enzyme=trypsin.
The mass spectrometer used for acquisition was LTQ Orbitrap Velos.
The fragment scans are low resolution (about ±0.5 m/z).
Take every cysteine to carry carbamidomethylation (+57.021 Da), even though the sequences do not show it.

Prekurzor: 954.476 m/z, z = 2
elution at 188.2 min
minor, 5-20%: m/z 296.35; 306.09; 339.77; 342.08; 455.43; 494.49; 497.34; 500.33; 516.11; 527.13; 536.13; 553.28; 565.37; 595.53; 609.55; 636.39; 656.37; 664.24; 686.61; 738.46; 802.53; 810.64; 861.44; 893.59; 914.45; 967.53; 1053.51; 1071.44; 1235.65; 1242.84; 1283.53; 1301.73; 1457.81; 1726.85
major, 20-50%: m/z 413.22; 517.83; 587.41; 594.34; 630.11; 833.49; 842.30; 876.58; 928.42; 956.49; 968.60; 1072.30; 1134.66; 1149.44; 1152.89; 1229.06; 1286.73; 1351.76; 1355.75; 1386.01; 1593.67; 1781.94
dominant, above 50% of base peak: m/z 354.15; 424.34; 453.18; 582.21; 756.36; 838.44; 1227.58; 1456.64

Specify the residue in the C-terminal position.
Lysine, written K.

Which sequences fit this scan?
[-17.0265]-QLNITQGVESVFFDAEK - high

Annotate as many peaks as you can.
424.34 a4, 536.13 b5-NH3 or y9++, 553.28 b5, 664.24 b6-NH3, 738.46 b7, 756.36 y6, 838.44 y7-NH3, 842.30 y15++, 1053.51 b10, 1071.44 y9, 1134.66 b11-H2O, 1227.58 y11, 1355.75 y12, 1456.64 y13, 1457.81 y13 M+1

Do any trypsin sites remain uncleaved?
No.

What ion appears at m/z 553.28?
The ion observed at m/z 553.28 is b5. It represents the first 5 residues (QLNIT), charge 1+.

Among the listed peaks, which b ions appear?
b5, b7 and b10.

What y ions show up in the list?
y6, y9, y11, y12, y13 and y15.